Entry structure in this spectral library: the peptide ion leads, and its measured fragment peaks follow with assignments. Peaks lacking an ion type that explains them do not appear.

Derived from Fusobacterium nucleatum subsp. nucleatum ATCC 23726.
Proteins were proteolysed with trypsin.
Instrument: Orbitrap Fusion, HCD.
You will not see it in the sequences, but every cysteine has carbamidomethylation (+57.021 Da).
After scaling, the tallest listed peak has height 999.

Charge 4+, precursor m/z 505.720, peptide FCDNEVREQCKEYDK
(799.372 999) "y12++",
(677.827 996) "y10++",
(425.204 987) "y3",
(554.248 965) "y4",
(262.141 908) "y2",
(742.349 837) "y11++",
(856.878 663) "y13++",
(276.066 598) "int CD",
(628.296 567) "y9++",
(536.238 553) "y4-H2O",
(669.311 495) "y10-NH3++",
(624.935 464) "y14+++",
(308.110 439) "b2",
(733.343 381) "y11-H2O++",
(724.812 361) "b11-H2O++",
(790.858 317) "y12-NH3++",
(682.341 296) "y5",
(848.375 295) "y13-NH3++",
(842.377 243) "y6",
(248.069 221) "int CD-CO",
(1032.429 208) "b8-H2O",
(390.111 195) "int CDN"
Confidence in the match: firm, 99%

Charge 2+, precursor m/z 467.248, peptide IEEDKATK
(820.404 999) "y7",
(215.139 962) "a2",
(691.363 820) "y6",
(129.102 518) "y1-H2O",
(243.135 395) "b2",
(447.293 330) "y4",
(802.395 321) "y7-H2O",
(319.198 287) "y3",
(401.703 253) "y7-H2O++",
(673.353 224) "y6-H2O",
(244.132 212) "int DK",
(562.319 210) "y5",
(147.113 174) "y1",
(444.213 162) "int EDKA",
(248.160 139) "y2",
(130.087 125) "y1-NH3",
(102.055 83) "imm(E)",
(429.282 81) "y4-H2O",
(373.172 72) "int EDK",
(502.218 68) "int EEDK",
(410.708 63) "y7++",
(241.083 52) "int EE-H2O",
(355.164 49) "int EDK-H2O",
(686.337 44) "b6",
(315.168 43) "int DKA",
(230.150 41) "y2-H2O",
(301.186 38) "y3-H2O",
(259.093 35) "int EE"
Confidence in the match: firm, 99%